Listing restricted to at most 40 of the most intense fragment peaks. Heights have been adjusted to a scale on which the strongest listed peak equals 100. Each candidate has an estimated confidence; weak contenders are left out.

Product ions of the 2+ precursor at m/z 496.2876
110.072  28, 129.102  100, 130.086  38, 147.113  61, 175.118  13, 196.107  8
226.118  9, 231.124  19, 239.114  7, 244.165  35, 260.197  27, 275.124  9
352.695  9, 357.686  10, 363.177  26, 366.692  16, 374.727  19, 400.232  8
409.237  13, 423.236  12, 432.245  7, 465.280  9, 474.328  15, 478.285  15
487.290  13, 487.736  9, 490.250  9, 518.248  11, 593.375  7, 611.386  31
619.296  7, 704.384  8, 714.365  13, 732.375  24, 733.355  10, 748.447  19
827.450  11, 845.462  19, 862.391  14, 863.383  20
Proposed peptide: [Formyl]-SKHHTLLK [likely]; or SK[Formyl]HHTLLK [long shot]
Observed mass: 990.561 Da
Interpreted peaks (top candidate):
| m/z | ion |
|---|---|
| 147.113 | y1 +K |
| 260.197 | y2 +L |
| 474.328 | y4 +TL |
| 611.386 | y5 +H |
| 748.447 | y6 +H |
| 374.727 | y6^2 |
| 518.248 | b4 |
| 619.296 | b5 +T |
| 732.375 | b6 +L |
| 366.692 | b6^2 |
| 845.462 | b7 +L |
| 423.236 | b7^2 |
| 129.102 | y1-H2O |
| 130.086 | y1-NH3 |
| 593.375 | y5-H2O |
| 226.118 | b2-H2O |
| 363.177 | b3-H2O |
| 714.365 | b6-H2O |
| 357.686 | b6-H2O^2 |
| 827.450 | b7-H2O |
| 490.250 | a4 |
| 704.384 | a6 |
| 239.114 | int. HT |
| 275.124 | int. HH |
| 465.280 | int. HTLL |
| 110.072 | H immonium |

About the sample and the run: organism=Mus musculus. Experimental condition: genotype: wild type; material: kidney; extract: integral membrane fraction (carbonate-extracted); time: adult. Enzyme used for proteolysis: trypsin.